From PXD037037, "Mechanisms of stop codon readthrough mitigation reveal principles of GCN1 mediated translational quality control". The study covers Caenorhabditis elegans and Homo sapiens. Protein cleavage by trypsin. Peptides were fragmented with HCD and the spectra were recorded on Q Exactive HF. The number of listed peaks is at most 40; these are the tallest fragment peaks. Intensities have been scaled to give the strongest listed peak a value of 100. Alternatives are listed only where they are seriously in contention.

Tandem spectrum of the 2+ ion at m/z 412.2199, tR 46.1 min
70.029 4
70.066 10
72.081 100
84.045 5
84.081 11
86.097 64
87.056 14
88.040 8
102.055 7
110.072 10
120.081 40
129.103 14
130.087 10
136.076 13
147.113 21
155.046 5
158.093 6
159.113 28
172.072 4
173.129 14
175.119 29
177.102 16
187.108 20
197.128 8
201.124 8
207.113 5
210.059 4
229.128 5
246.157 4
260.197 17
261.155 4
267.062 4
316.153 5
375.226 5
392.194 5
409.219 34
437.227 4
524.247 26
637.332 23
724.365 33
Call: VSIDYAR, very strong
Molecular formula: C36H58N10O12
Monoisotopic mass: 822.4236 Da
Error: +2.0 ppm
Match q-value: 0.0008
Source protein: Basement membrane proteoglycan (unc-52, Q06561)
Position in protein: 740-746
Fragment ions: 72.081 is imm(V) | 86.097 is imm(L/I) | 409.219 is y3 | 724.365 is y6 | 175.119 is y1 | 159.113 is a2 | 524.247 is y4 | 637.332 is y5 | 187.108 is b2 | 173.129 is internal SI-CO | 136.076 is imm(Y) | 88.040 is imm(D) | 201.124 is internal SI | 158.093 is y1-NH3 | 316.153 is internal SID | 229.128 is y2-NH3 | 392.194 is y3-NH3 | 246.157 is y2